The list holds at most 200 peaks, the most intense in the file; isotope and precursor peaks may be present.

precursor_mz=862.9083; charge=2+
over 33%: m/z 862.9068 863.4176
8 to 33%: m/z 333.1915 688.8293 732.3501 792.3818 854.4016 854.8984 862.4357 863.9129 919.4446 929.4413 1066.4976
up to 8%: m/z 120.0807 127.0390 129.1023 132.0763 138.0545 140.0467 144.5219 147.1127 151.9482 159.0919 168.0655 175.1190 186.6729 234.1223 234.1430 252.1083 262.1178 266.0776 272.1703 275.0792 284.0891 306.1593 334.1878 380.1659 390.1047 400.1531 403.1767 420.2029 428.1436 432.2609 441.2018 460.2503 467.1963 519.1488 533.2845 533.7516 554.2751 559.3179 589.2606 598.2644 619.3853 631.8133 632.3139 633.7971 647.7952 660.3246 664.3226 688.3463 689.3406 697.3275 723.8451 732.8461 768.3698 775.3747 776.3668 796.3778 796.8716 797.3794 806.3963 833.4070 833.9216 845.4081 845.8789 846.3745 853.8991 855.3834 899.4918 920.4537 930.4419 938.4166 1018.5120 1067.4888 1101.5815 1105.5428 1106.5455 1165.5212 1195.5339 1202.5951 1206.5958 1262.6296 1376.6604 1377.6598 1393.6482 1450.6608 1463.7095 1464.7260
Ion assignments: F immonium (120.0807) | y_1+ (175.1190) | a_2+ (234.1223) | b_2+ (262.1178) | y_2+ (306.1593) | int PVH (334.1878) | y_3-NH3+ (403.1767) | y_3+ (420.2029) | y_4+ (533.2845) | y_8++ (533.7516) | y_10++ (631.8133) | y_10++ 13C (632.3139) | y_11++ (660.3246) | y_5+ (664.3226) | y_12++ (688.8293) | y_13-NH3++ (723.8451) | y_13++ (732.3501) | y_13++ 13C (732.8461) | y_6+ (792.3818) | b_8+ (796.3778) | b_8+ 13C (797.3794) | p-H2O++ (853.8991) | p-NH3++ (854.4016) | p-NH3++ 13C (854.8984) | p++ (862.9068) | y_7+ (929.4413) | y_7+ 13C (930.4419) | y_8+ (1066.4976) | y_10+ (1262.6296) | y_12+ (1376.6604) | y_12+ 13C (1377.6598) | y_13+ (1463.7095)
Proposed sequence: NFSGGPVHHQMLNMR
Conf.: 99%
Other possibilities: none in contention
Modifications: none | Share of listed intensity explained: 43% | Bonds covered: 12 of 14 | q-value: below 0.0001 | Measured neutral mass: 1723.802 Da | Order not fixed by the main ion series: N1-F2, P6-V7

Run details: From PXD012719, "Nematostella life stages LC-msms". Species of origin: Nematostella vectensis. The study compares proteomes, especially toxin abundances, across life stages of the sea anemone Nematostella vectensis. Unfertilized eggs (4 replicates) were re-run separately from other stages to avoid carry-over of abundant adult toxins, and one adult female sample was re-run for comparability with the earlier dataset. The protease here was trypsin. The fragmentation method was HCD, and the measurements were made on Q Exactive.